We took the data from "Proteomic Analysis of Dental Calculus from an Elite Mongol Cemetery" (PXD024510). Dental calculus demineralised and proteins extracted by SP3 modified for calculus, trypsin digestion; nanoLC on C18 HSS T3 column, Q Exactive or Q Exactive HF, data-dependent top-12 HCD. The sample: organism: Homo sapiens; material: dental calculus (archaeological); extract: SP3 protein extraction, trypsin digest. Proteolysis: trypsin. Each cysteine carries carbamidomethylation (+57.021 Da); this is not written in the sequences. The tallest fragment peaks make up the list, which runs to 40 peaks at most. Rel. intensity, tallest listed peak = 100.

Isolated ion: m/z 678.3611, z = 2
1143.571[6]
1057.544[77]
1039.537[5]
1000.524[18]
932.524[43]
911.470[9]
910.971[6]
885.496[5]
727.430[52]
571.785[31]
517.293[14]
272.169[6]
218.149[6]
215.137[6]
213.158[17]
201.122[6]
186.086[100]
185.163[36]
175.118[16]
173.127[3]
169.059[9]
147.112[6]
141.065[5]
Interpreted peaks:
ion	m/z
y1	147.112
b2-NH3	169.059
b2	186.086
y2-NH3	201.122
y2	218.149
y5	517.293
y7	727.430
y9	885.496
y10	1000.524
y11-H2O	1039.537
y11	1057.544
Possible sequences:
  ANIGDGTPLGLEAK [99%]
Modifications: none | Precursor error: -1.2 ppm | Bond coverage: 8 of 13 | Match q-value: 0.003 | Order not shown by the fragments: A1-N2, G6-T7, P8-L9, G10-E12